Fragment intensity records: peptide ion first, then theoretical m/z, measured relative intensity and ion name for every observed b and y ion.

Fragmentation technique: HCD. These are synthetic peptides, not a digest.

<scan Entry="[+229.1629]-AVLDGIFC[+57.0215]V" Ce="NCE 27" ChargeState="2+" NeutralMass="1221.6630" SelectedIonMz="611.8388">
<x>118.0863 278.1169 301.2073 425.1853 513.3598 628.3867 685.4082 798.4922 945.5607 1105.5913</x>
<height>1.0 73.0 1.0 20.0 4.0 9.0 31.0 100.0 75.0 3.0</height>
<label>"y1" "y2" "b1" "y3" "b3" "b4" "b5" "b6" "b7" "b8"</label>
</scan>

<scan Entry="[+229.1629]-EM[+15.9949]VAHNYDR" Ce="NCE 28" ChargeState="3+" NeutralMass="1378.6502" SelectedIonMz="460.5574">
<x>175.1190 290.1459 352.6592 359.2128 388.1777 407.2100 437.7119 453.2092 464.2314 506.2482 545.7631 567.2521 603.2766 605.3166 676.3537 704.3110 775.3482</x>
<height>46.0 3.0 65.0 9.0 17.0 34.0 3.0 33.0 26.0 37.0 5.0 100.0 33.0 50.0 41.0 69.0 10.0</height>
<label>"y1" "y2" "y5(2+)" "b1" "y6(2+)" "b5(2+)" "y7(2+)" "y3" "b6(2+)" "b2" "b7(2+)" "y4" "b8(2+)" "b3" "b4" "y5" "y6"</label>
</scan>

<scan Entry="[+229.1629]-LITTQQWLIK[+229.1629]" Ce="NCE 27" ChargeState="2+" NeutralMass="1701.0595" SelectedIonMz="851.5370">
<x>343.2543 376.2757 456.3383 489.3598 557.3860 602.4438 658.4337 680.4135 786.4922 788.5232 914.5508 916.5817 1044.6404 1100.6301 1145.6880 1213.7142 1246.7357 1326.7983 1359.8197</x>
<height>61.0 100.0 61.0 42.0 24.0 29.0 17.0 2.0 23.0 29.0 28.0 19.0 11.0 16.0 13.0 20.0 27.0 25.0 19.0</height>
<label>"b1" "y1" "b2" "y2" "b3" "y3" "b4" "y9(2+)" "b5" "y4" "b6" "y5" "y6" "b7" "y7" "b8" "y8" "b9" "y9"</label>
</scan>

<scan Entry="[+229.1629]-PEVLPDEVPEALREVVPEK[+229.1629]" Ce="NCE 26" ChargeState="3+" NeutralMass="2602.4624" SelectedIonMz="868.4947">
<x>301.6892 376.2757 456.2656 505.3183 543.3295 555.3340 599.8715 602.3711 635.3900 668.4180 701.4395 748.4377 765.4708 797.9719 800.5079 837.9669 880.4977 902.4882 920.0067 929.5505 952.0223 968.5331 1001.5566 1009.5403 1025.0751 1074.6094 1108.6088 1114.6042 1139.1306 1334.7041 1405.7412 1495.8682 1518.8253 1594.9365 1723.9791 1936.0588</x>
<height>3.2 38.1 52.4 1.6 3.2 66.7 3.2 92.0 49.2 96.8 22.2 23.8 3.2 49.2 9.5 11.1 49.2 11.1 6.3 15.9 9.5 100.0 22.2 38.1 41.3 23.8 42.8 19.0 7.9 12.7 3.2 15.9 3.2 3.2 3.2 15.9</height>
<label>"y3(2+)" "y1" "b2" "y2" "y7(2+)" "b3" "y8(2+)" "y3" "y9(2+)" "b4" "y4" "y11(2+)" "b5" "y12(2+)" "y5" "b13(2+)" "b6" "b14(2+)" "y14(2+)" "y6" "b15(2+)" "y15(2+)" "b16(2+)" "b7" "y16(2+)" "y17(2+)" "b8" "b18(2+)" "y18(2+)" "b10" "b11" "y11" "b12" "y12" "y13" "y15"</label>
</scan>

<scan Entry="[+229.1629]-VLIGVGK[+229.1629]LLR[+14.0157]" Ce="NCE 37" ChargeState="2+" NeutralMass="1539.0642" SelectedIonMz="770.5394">
<x>189.1346 302.2187 329.2386 442.3227 555.4067 563.3916 612.4282 619.9337 676.4757 829.5821 928.6505 985.6719 1098.7560 1211.8401 1238.8601 1351.9441</x>
<height>100.0 11.0 72.0 58.0 27.0 8.0 12.0 10.0 12.0 8.0 6.0 38.0 25.0 37.0 5.0 12.0</height>
<label>"y1" "y2" "b1" "b2" "b3" "b7(2+)" "b4" "b8(2+)" "b9(2+)" "y5" "y6" "y7" "y8" "y9" "b8" "b9"</label>
</scan>

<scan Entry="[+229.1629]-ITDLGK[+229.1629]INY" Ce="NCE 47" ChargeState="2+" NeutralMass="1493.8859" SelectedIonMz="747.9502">
<x>182.0812 296.1241 343.2543 444.3019 543.8498 559.3289 600.3918 672.4130 729.4344 766.4661 823.4875 936.5716 1051.5985 1152.6462</x>
<height>1.0 1.0 48.0 16.0 7.0 100.0 1.0 16.0 15.0 3.0 6.0 4.0 1.0 1.0</height>
<label>"y1" "y2" "b1" "b2" "b6(2+)" "b3" "b7(2+)" "b4" "b5" "y4" "y5" "y6" "y7" "y8"</label>
</scan>

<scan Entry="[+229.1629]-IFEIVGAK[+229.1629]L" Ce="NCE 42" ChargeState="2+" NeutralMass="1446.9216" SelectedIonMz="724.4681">
<x>343.2543 489.3598 490.3227 560.3969 617.4184 619.3653 658.9208 716.4868 732.4493 829.5709 831.5178 888.5392 958.6135 959.5764 1105.6819</x>
<height>94.0 28.0 34.0 15.0 56.0 100.0 5.0 35.0 42.0 15.0 20.0 14.0 9.0 10.0 17.0</height>
<label>"b1" "y2" "b2" "y3" "y4" "b3" "b8(2+)" "y5" "b4" "y6" "b5" "b6" "y7" "b7" "y8"</label>
</scan>

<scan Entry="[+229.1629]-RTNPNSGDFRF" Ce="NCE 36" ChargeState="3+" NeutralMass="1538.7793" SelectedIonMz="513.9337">
<x>166.0863 193.6393 301.1846 322.1874 349.7110 406.7325 450.2485 469.2558 478.7592 536.2726 601.3619 609.8069 641.3042 728.3362 842.3792 939.4319 1071.5381</x>
<height>2.0 1.0 5.0 28.0 2.0 4.0 3.0 43.0 5.0 100.0 3.0 4.0 4.0 10.0 6.0 5.0 1.0</height>
<label>"y1" "b1(2+)" "b3(2+)" "y2" "b4(2+)" "b5(2+)" "b6(2+)" "y3" "b7(2+)" "b8(2+)" "b3" "b9(2+)" "y5" "y6" "y7" "y8" "b8"</label>
</scan>

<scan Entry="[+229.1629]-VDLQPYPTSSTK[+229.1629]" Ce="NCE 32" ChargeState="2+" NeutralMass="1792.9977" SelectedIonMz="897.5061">
<x>329.2386 376.2757 425.2476 444.2656 477.3234 555.3057 557.3496 564.3555 651.3875 685.4082 752.4351 782.4610 849.4879 945.5243 1012.5513 1109.6040 1143.6248 1230.6567 1237.6626 1317.6888 1350.7467 1418.7365 1465.7736</x>
<height>18.0 13.0 3.0 65.0 9.0 2.0 37.0 9.0 10.0 100.0 3.0 7.0 65.0 23.0 8.0 87.0 2.0 1.0 6.0 1.0 11.0 1.0 8.0</height>
<label>"b1" "y1" "y6(2+)" "b2" "y2" "y8(2+)" "b3" "y3" "y4" "b4" "y5" "b5" "y6" "b6" "y7" "y8" "b8" "b9" "y9" "b10" "y10" "b11" "y11"</label>
</scan>

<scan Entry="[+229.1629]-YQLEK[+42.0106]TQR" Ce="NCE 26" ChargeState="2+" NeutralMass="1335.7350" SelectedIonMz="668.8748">
<x>175.1190 303.1775 393.2336 404.2252 467.2658 517.7896 521.2921 574.3307 634.3762 703.3734 763.4188 816.4574 933.5243 944.5160 1034.5720 1162.6306</x>
<height>88.0 19.0 86.0 15.0 30.0 19.0 50.0 98.0 61.0 32.0 100.0 51.0 69.0 80.0 62.0 57.0</height>
<label>"y1" "y2" "b1" "y3" "b5(2+)" "b6(2+)" "b2" "y4" "b3" "y5" "b4" "y6" "b5" "y7" "b6" "b7"</label>
</scan>

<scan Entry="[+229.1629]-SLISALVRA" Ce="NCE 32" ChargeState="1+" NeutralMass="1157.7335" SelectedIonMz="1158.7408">
<x>246.1561 317.2022 345.2245 430.2863 458.3085 529.3456 543.3704 616.3777 630.4024 701.4395 814.5236 913.5920 1069.6931</x>
<height>7.0 15.0 8.0 40.0 7.0 12.0 59.0 8.0 39.0 67.0 100.0 72.0 49.0</height>
<label>"y2" "b1" "y3" "b2" "y4" "y5" "b3" "y6" "b4" "b5" "b6" "b7" "b8"</label>
</scan>